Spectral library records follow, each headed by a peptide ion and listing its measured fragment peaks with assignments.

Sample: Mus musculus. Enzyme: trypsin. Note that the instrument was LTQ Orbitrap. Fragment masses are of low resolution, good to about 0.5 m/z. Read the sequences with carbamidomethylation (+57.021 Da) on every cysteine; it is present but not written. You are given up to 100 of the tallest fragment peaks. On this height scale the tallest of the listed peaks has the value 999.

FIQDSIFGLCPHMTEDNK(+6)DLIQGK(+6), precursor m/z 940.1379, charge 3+
[313.2,12]
[464.3,16]
[504.2,21] (b4)
[558.1,16]
[564.3,23] (y5)
[573.1,20] (b5-H2O)
[576.3,10]
[590.1,11]
[591.2,20]
[637.0,14]
[676.1,10]
[686.1,45]
[687.1,10]
[702.2,14]
[704.3,23] (b6)
[705.6,30]
[762.1,10]
[770.7,64]
[771.4,12]
[810.5,12]
[819.2,158] (y14++)
[819.8,62]
[833.1,25]
[834.2,12]
[836.2,11]
[839.4,24]
[840.1,39]
[841.6,44]
[847.7,277] (y22-H2O+++)
[851.4,29] (b7)
[852.3,15] (b7 iso1)
[853.4,98] (y22+++)
[890.5,47]
[891.1,53]
[899.3,280] (y15++)
[900.0,104]
[908.4,15]
[922.3,17]
[926.6,12]
[927.3,35]
[928.3,24]
[956.0,12]
[975.6,39] (y17-H2O++)
[984.3,437] (y17++)
[985.0,205]
[986.3,10]
[1003.3,23]
[1021.2,33]
[1022.3,16]
[1040.6,12]
[1042.2,13]
[1048.7,25]
[1049.3,34]
[1057.3,141]
[1058.1,999] (y18++)
[1059.0,38]
[1113.8,32]
[1114.7,185] (y19++)
[1128.4,26] (b19++)
[1140.7,11]
[1149.1,16]
[1157.9,144] (y20++)
[1158.5,92]
[1181.3,25]
[1206.3,37]
[1207.1,11]
[1215.4,162] (y21++)
[1216.0,128]
[1262.1,24]
[1270.8,130] (y22-H2O++)
[1271.5,104]
[1272.4,18]
[1279.6,113] (y22++)
[1280.6,10]
[1305.2,20] (b22++)
[1637.7,13]
How sure: 0.99

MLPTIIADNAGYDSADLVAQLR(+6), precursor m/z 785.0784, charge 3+
[294.3,168] (y2)
[395.3,104]
[422.3,426] (y3)
[493.4,999] (y4)
[537.8,89]
[556.0,149]
[588.0,78]
[592.4,568] (y5)
[595.2,81]
[600.9,109]
[603.2,113]
[604.1,205]
[619.2,124]
[620.2,96]
[654.2,110]
[663.7,750]
[669.2,436] (b6)
[678.0,137]
[682.6,112]
[696.7,79]
[697.5,107]
[702.8,171]
[703.7,202]
[705.3,112] (y6)
[706.2,87]
[708.3,82]
[709.1,107]
[712.4,96]
[713.5,178]
[714.4,82]
[731.6,122]
[738.4,120]
[740.4,186] (b7)
[741.5,166]
[742.4,140]
[746.7,78]
[749.3,107]
[754.3,79]
[758.2,245]
[759.0,95]
[764.0,98]
[764.7,87]
[766.7,222]
[767.4,550] (b15++)
[768.1,206]
[769.7,79]
[772.7,80]
[773.6,154]
[775.1,180]
[776.1,262]
[799.9,91]
[808.7,159]
[815.7,80] (b16-H2O++)
[820.4,480] (y7)
[824.7,230]
[827.0,93]
[842.9,268] (y16++)
[843.8,120]
[855.5,192] (b8)
[863.2,78]
[865.4,140]
[872.5,84] (b17-H2O++)
[881.5,739] (b17++)
[890.5,87]
[891.6,92] (y8)
[899.3,375] (y17++)
[916.8,88]
[921.7,106]
[924.9,92]
[930.7,693] (b18++)
[931.4,532]
[932.6,124]
[933.4,164]
[945.3,91]
[956.3,108] (y18++)
[957.3,168]
[966.6,634] (b19++)
[968.2,88]
[969.2,98]
[978.6,131] (y9)
[981.5,154]
[1008.2,89]
[1023.4,84] (b10-NH3)
[1024.6,89]
[1030.6,217] (b20++)
[1040.3,101] (b10)
[1043.4,92]
[1054.4,122]
[1055.2,362] (y20++)
[1056.3,92]
[1060.5,129]
[1086.8,520] (b21++)
[1087.6,444]
[1093.4,198] (y10)
[1097.2,80]
[1155.6,101]
[1156.2,85]
[1260.4,147]
[1375.5,157] (b13)
[1648.5,136]
How sure: 0.99

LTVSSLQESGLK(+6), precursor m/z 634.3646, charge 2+
[181.3,39]
[215.2,32] (b2)
[250.9,33]
[296.3,74] (b3-H2O)
[311.9,77]
[313.4,37]
[320.3,38]
[323.2,81] (y3)
[337.6,44]
[355.1,33]
[364.3,44]
[383.1,73] (b4-H2O)
[401.3,73] (b4)
[410.3,32] (y4)
[414.4,31]
[424.4,69]
[432.7,46]
[440.2,30]
[455.9,30]
[466.5,34]
[472.0,50]
[489.8,88]
[508.5,57]
[509.9,54]
[518.1,37]
[519.1,85]
[519.9,30]
[527.3,375] (y10++)
[528.2,67]
[539.3,74] (y5)
[549.7,44]
[553.8,32]
[559.6,45]
[561.4,49]
[562.7,94]
[565.1,67]
[565.9,47]
[569.7,134]
[570.9,66]
[573.1,82]
[576.0,30]
[578.3,47]
[579.9,39]
[580.8,41]
[583.5,46] (b6-H2O)
[588.3,58]
[589.7,594]
[590.4,245]
[591.3,142]
[592.8,69]
[594.4,90]
[595.4,62]
[598.1,220]
[598.8,78]
[601.8,66]
[602.7,84]
[606.6,37]
[607.9,39]
[611.0,107]
[612.0,333]
[613.1,92]
[616.3,701]
[617.1,219]
[619.8,72]
[620.5,130]
[622.5,61]
[623.3,137]
[624.6,295]
[625.4,999] (precursor-H2O++)
[650.8,39]
[653.4,31]
[667.4,318] (y6)
[674.7,50]
[697.0,39]
[740.5,40]
[743.3,80]
[753.4,70]
[762.2,51]
[763.7,49]
[780.6,116] (y7)
[789.8,67]
[839.7,35]
[840.6,30]
[851.4,43]
[859.4,34]
[864.3,42]
[867.4,418] (y8)
[880.3,46]
[912.5,33]
[940.4,31]
[945.3,37]
[954.5,286] (y9)
[955.5,144] (y9 iso1)
[1002.5,87] (b10)
[1017.7,36]
[1053.5,277] (y10)
[1054.7,77]
[1097.5,112] (b11-H2O)
[1116.6,76]
[1229.3,30]
How sure: 0.99

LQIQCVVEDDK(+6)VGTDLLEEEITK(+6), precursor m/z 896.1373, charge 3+
[367.1,20] (y3)
[475.3,51]
[488.3,56]
[496.2,34] (y4)
[510.1,23]
[539.4,22]
[557.2,26]
[573.3,40]
[601.3,41]
[625.4,48]
[650.0,45]
[670.5,56]
[688.3,34]
[689.3,62]
[690.6,29]
[704.5,29]
[706.4,32]
[717.4,29] (b12++)
[722.8,20]
[726.4,39]
[730.4,20]
[742.5,19]
[744.0,52] (y13++)
[754.3,49] (y6)
[756.3,21]
[757.0,29]
[766.0,96]
[792.4,38]
[800.9,43]
[802.2,38]
[809.8,41]
[817.5,46]
[827.4,66]
[835.6,24]
[839.4,28]
[841.4,36] (b7)
[844.6,29]
[850.3,52]
[858.6,70]
[859.6,23]
[865.0,23]
[867.3,120] (y7)
[878.0,92]
[878.9,51]
[884.4,98]
[886.9,19]
[914.6,48]
[923.4,97] (y16++)
[924.1,25]
[953.2,30]
[956.5,93]
[957.4,23]
[958.4,37]
[963.6,38]
[970.2,40] (b8)
[970.9,22]
[972.6,119] (y17++)
[973.5,54]
[980.2,38]
[1021.6,31]
[1022.7,101] (y18++ or b18-H2O++)
[1064.9,22]
[1084.7,20]
[1085.4,37] (b9)
[1093.7,41]
[1095.7,87] (b19++ or y9)
[1096.9,26]
[1102.5,133] (y19++)
[1103.4,243]
[1104.7,23]
[1151.8,34]
[1157.9,140] (y20-NH3++ or y20-H2O++)
[1158.5,84]
[1160.7,35]
[1166.1,86]
[1166.8,128] (y20++)
[1172.5,22]
[1190.4,261]
[1191.5,32]
[1192.7,29]
[1196.6,23] (y10)
[1200.5,23] (b10)
[1214.1,122] (y21-H2O++)
[1214.9,29]
[1217.3,48]
[1223.3,999] (y21++)
[1253.5,151] (y11)
[1267.4,29]
[1268.2,20]
[1281.4,26]
[1298.6,111]
[1303.6,32]
[1304.6,24]
[1334.4,20]
[1352.7,20] (y12)
[1360.6,33]
[1399.4,20]
[1417.6,105]
[1602.9,19]
[1611.2,19]
How sure: 0.99